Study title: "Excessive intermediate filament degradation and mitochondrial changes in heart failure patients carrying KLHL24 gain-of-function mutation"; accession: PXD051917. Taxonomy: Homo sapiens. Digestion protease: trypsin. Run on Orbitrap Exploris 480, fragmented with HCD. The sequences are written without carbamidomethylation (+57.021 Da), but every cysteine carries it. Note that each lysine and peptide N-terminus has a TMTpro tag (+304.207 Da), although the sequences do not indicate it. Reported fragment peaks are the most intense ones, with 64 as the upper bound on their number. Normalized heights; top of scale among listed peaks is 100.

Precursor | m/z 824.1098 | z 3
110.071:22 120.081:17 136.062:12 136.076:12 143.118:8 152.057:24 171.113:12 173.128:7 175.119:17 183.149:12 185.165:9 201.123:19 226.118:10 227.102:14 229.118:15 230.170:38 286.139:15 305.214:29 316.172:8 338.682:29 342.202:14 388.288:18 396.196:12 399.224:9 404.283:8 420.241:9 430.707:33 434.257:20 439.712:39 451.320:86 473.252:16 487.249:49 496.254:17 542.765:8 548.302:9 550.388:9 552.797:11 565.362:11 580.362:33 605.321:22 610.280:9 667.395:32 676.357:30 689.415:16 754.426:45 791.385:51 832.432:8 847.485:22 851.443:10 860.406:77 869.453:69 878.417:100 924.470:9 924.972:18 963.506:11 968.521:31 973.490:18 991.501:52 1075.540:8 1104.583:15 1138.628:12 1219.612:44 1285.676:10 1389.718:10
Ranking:
1) ENGADSILDLGLVDSSEK | 0.99
Modified residues: only the fixed ones; Precursor error: -0.8 ppm; Share of listed intensity explained: 62%; Backbone bonds with an ion: 17 of 17; Protein match: E3 ubiquitin-protein ligase UBR5 (UBR5, O95071); Location: 2455-2472
Fragment matches:
  143.118 int(LG-CO)
  171.113 int(LG)
  173.128 int(SI-CO)
  201.123 int(SI)
  229.118 int(LD)
  286.139 int(DLG)
  305.214 intact tag
  342.202 int(ILD)
  399.224 int(LDLG)
  434.257 b1+
  451.320 y1+
  548.302 b2+
  580.362 y2+
  605.321 b3+
  667.395 y3+
  676.357 b4+
  754.426 y4+
  791.385 b5+
  851.443 y5-H2O+
  860.406 b6-H2O+
  869.453 y5+
  878.417 b6+
  963.506 a7+
  968.521 y6+
  973.490 b7-H2O+
  991.501 b7+
  1104.583 b8+
  1138.628 y8+
  1219.612 b9+
  1389.718 b11+